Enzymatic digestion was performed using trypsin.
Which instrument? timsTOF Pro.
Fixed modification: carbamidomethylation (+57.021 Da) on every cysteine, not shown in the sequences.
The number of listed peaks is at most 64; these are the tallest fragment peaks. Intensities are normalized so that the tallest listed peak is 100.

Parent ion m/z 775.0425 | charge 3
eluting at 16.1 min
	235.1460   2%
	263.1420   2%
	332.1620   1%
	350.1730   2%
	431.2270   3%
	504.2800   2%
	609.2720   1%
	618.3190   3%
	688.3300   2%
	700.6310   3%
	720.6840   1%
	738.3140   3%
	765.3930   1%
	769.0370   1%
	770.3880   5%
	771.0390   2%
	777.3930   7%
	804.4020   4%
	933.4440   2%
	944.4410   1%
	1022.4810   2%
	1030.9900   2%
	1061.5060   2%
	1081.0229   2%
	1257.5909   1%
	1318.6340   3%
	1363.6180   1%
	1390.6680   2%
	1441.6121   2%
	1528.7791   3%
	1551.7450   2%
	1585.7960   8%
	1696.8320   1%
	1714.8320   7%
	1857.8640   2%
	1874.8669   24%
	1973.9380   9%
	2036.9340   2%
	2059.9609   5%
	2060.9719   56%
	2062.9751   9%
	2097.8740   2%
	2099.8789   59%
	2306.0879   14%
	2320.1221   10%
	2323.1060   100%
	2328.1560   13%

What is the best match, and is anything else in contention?
YVSVCEGPLKEQEWNTANAK
How sure: very strong, 99%
Other candidates: none found

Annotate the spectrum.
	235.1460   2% [a2]
	263.1420   2% [b2]
	332.1620   1% [b3-H2O]
	350.1730   2% [b3]
	431.2270   3% [b4-H2O]
	504.2800   2% [y5]
	609.2720   1% [b5]
	618.3190   3% [y6]
	688.3300   2% [?]
	700.6310   3% [?]
	720.6840   1% [y19 3+]
	738.3140   3% [b6]
	765.3930   1% [?]
	769.0370   1% [precursor-H2O 3+]
	770.3880   5% [?]
	771.0390   2% [?]
	777.3930   7% [?]
	804.4020   4% [y7]
	933.4440   2% [y8]
	944.4410   1% [?]
	1022.4810   2% [y18-NH3 2+]
	1030.9900   2% [y18 2+]
	1061.5060   2% [y9]
	1081.0229   2% [?]
	1257.5909   1% [?]
	1318.6340   3% [y11]
	1363.6180   1% [?]
	1390.6680   2% [b12]
	1441.6121   2% [?]
	1528.7791   3% [y13]
	1551.7450   2% [?]
	1585.7960   8% [y14]
	1696.8320   1% [y15-H2O]
	1714.8320   7% [y15]
	1857.8640   2% [y16-NH3]
	1874.8669   24% [y16]
	1973.9380   9% [y17]
	2036.9340   2% [?]
	2059.9609   5% [?]
	2060.9719   56% [y18]
	2062.9751   9% [?]
	2097.8740   2% [?]
	2099.8789   59% [?]
	2306.0879   14% [?]
	2320.1221   10% [?]
	2323.1060   100% [precursor]
	2328.1560   13% [?]